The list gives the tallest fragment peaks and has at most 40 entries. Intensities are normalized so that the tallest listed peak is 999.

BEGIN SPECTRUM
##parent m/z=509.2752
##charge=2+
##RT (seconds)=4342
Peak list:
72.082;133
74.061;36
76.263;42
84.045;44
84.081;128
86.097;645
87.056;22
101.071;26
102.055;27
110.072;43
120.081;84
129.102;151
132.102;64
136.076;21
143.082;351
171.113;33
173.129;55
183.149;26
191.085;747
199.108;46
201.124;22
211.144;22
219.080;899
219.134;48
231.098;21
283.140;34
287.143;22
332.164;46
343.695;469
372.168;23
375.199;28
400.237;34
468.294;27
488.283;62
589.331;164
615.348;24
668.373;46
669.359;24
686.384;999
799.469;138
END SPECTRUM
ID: SMLPTLREA [99%]
Mods: none
Elemental formula: C43H76N12O14S
Calculated mass: 1016.5325 Da
Matched intensity: 78%
Backbone bonds with an ion: 5 of 8
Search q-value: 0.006
Protein match: Peroxisomal biogenesis factor 3 (PEX3, P56589)
Protein positions: 71-79
Neutral mass: 1016.536 Da
Fragment assignments: 74.061 imm T | 84.045 imm E-H2O | 86.097 imm L/I | 102.055 imm E | 171.113 int(PT-CO) | 183.149 int(LP-CO) | 191.085 a2 | 199.108 int(PT) | 211.144 int(LP) | 219.080 b2 | 332.164 b3 | 343.695 y6²⁺ | 375.199 y3 | 400.237 y7²⁺ | 468.294 int(PTLR) | 488.283 y4 | 589.331 y5 | 668.373 y6-H2O | 669.359 y6-NH3 | 686.384 y6 | 799.469 y7

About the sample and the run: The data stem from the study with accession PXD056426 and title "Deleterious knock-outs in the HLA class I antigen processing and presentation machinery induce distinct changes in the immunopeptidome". Source organism: Homo sapiens. The study examines how knocking out single genes of the HLA class I antigen processing and presentation machinery (B2M, TAP1, TAP2, TAPBP, IRF2, PDIA3, ERAP1, GANAB, SPPL3, CANX, CALR) in isogenic HAP1 cells changes the presented immunopeptidome compared with wild type cells. Three biological replicates per clone were immunoprecipitated for HLA-I peptides and measured by DDA and DIA, alongside shotgun proteomics. Sample conditions: strain: HAP1; material: cultured cells; extract: HLA class I immunopeptides (W6/32 immunoprecipitation). No enzymatic digestion preceded the measurement of these peptides. Fragmentation by HCD; spectra measured on Q Exactive HF.